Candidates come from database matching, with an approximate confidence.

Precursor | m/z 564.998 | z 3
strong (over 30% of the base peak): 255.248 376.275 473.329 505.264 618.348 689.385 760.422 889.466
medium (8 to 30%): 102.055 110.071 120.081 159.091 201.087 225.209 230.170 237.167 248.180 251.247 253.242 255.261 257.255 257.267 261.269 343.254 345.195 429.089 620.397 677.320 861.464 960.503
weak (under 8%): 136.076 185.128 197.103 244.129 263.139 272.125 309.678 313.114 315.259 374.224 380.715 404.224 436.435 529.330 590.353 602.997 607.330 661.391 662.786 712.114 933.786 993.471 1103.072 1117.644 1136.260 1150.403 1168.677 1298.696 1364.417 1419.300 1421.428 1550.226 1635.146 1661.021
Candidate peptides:
* (+229.16)-SGMLAAEAIFPK(+229.16), probability 0.99
Modifications: a TMT 6/10/11-plex tag on the N-terminus and a TMT 6/10/11-plex tag on K12
Molecular formula: C72[13C]8H131N15[15N]2O20S
Calculated mass: 1691.9686 Da
Cleavages seen: 10 of 11
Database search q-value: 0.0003
Residues whose order the peaks leave open: S1-G2
Ion assignments: E immonium (102.055), F immonium (120.081), int(LA) (185.128), int(AE) (201.087), whole tag (230.170), y2 2+ (237.167), int(AAE) (272.125), b2 (374.224), y1 (376.275), y2 (473.329), b3 (505.264), a4 (590.353), b4 (618.348), y3 (620.397), a5 (661.391), b5 (689.385), b6 (760.422), b7 (889.466), b8 (960.503)

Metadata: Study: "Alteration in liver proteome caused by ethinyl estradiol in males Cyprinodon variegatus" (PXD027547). Taxon: Cyprinodon variegatus. Experimental condition: run type: fraction series; material: liver; sex: male; TMT mix: 5 ethinyl estradiol 100 ng/L pools and 5 solvent control (DMSO) pools; time: 7 days exposure. Peptides were produced with trypsin as the protease. The mass spectrometer used for acquisition was LTQ Orbitrap Elite.